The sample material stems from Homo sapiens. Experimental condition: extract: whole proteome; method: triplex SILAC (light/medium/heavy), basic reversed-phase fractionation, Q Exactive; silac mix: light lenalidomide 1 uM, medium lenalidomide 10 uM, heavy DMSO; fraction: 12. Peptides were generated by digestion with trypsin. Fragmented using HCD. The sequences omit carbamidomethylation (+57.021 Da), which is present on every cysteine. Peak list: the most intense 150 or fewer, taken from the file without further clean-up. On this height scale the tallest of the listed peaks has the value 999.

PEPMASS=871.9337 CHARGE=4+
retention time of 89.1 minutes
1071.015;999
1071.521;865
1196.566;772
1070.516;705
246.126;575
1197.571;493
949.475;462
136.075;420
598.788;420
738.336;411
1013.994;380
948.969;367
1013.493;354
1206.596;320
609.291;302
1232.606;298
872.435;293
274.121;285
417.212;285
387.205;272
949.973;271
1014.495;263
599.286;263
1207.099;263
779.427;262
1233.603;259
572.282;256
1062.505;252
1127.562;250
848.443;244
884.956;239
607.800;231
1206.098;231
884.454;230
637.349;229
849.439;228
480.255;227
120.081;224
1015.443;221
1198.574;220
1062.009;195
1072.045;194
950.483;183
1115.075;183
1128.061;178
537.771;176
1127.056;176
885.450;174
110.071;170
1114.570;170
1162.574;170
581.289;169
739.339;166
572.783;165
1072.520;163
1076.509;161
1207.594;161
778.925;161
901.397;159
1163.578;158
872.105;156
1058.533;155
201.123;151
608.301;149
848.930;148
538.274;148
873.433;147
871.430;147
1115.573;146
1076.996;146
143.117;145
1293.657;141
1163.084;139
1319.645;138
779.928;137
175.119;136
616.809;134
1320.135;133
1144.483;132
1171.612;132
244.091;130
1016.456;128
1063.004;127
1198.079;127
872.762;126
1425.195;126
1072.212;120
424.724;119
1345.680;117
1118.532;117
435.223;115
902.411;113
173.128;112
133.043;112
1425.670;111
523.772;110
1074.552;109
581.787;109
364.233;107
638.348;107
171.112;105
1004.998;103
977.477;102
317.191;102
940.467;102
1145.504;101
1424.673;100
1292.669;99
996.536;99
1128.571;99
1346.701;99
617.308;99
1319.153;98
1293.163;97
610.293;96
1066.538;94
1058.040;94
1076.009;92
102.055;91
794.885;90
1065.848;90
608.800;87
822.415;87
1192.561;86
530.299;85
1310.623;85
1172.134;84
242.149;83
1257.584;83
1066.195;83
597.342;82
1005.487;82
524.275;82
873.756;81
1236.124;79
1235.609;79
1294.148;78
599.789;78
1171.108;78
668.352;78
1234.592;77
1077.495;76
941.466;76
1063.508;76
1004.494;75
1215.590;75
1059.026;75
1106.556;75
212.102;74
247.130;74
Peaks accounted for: 175.12 = y(1) +R, 317.19 = y(3) +AA, 480.26 = y(4) +Y, 609.29 = y(5) +E, 738.34 = y(6) +E, 901.40 = y(7) +Y, 1015.44 = y(8) +N, 1144.48 = y(9) +E, 1257.58 = y(10) +L, 848.93 = y(14) 2+, 884.45 = y(15) 2+ +A, 948.97 = y(16) 2+ +E, 1013.49 = y(17) 2+ +E, 1070.52 = y(18) 2+ +N, 1127.06 = y(19) 2+ +L, 1162.57 = y(20) 2+ +A, 1206.10 = y(21) 2+ +S, 1319.15 = y(23) 2+ +PE, 1424.67 = y(25) 2+ +PN, 274.12 = b(2) +CL, 387.21 = b(3) +L, 637.35 = b(5) +IH, 848.44 = b(7) +PN, 424.72 = b(7) 2+, 1074.55 = b(9) +PE, 537.77 = b(9) 2+, 581.29 = b(10) 2+ +S, 1232.61 = b(11) +A, 616.81 = b(11) 2+, 1345.68 = b(12) +L, 794.89 = b(14) 2+ +NE, 1058.04 = b(19) 2+, 1114.57 = b(20) 2+ +L, 1171.11 = b(21) 2+ +L, 1292.67 = b(23) 2+ +EN, 940.47 = y(16)-NH3 2+, 1004.49 = y(17)-H2O 2+, 1005.00 = y(17)-NH3 2+, 1062.01 = y(18)-NH3 2+, 1118.53 = y(19)-NH3 2+, 1310.62 = y(23)-NH3 2+, 572.28 = b(10)-H2O 2+, 1215.59 = b(11)-NH3, 607.80 = b(11)-H2O 2+, 133.04 = a(1), 246.13 = a(2), 212.10 = internal PN, 244.09 = internal NE, 364.23 = internal LIH, 102.06 = immonium E, 110.07 = immonium H, 136.08 = immonium Y, 247.13 = a(2) M+1, 538.27 = b(9) 2+ M+1, 572.78 = b(10)-H2O 2+ M+1, 581.79 = b(10) 2+ M+1, 608.30 = b(11)-H2O 2+ M+1, 608.80 = b(11)-H2O 2+ M+2, 610.29 = y(5) M+1, 617.31 = b(11) 2+ M+1, 638.35 = b(5) M+1, 739.34 = y(6) M+1, 849.44 = y(14) 2+ M+1, 884.96 = y(15) 2+ M+1, 885.45 = y(15) 2+ M+2, 949.48 = y(16) 2+ M+1, 949.97 = y(16) 2+ M+2, 950.48 = y(16) 2+ M+3, 1013.99 = y(17) 2+ M+1, 1014.50 = y(17) 2+ M+2, 1058.53 = b(19) 2+ M+1, 1059.03 = b(19) 2+ M+2, 1062.51 = y(18)-NH3 2+ M+1, 1063.00 = y(18)-NH3 2+ M+2, 1063.51 = y(18)-NH3 2+ M+3, 1071.02 = y(18) 2+ M+1, 1071.52 = y(18) 2+ M+2, 1115.08 = b(20) 2+ M+1, 1115.57 = b(20) 2+ M+2, 1127.56 = y(19) 2+ M+1, 1128.06 = y(19) 2+ M+2, 1128.57 = y(19) 2+ M+3, 1163.08 = y(20) 2+ M+1, 1163.58 = y(20) 2+ M+2, 1171.61 = b(21) 2+ M+1, 1206.60 = y(21) 2+ M+1, 1207.10 = y(21) 2+ M+2, 1207.59 = y(21) 2+ M+3, 1233.60 = b(11) M+1, 1293.16 = b(23) 2+ M+1, 1293.66 = b(23) 2+ M+2, 1294.15 = b(23) 2+ M+3, 1319.65 = y(23) 2+ M+1, 1320.14 = y(23) 2+ M+2
Interpretation: CLLIHPNPESALNEEAGRLLLENYEEYAAR (confident, 99%)
PTMs: only the fixed ones; Mass error: -1.0 ppm; Share of listed intensity explained: 69%; Protein match: Ubiquitin-conjugating enzyme E2 S (UBE2S, Q16763); Position in protein: 118-147; Taxon: Homo sapiens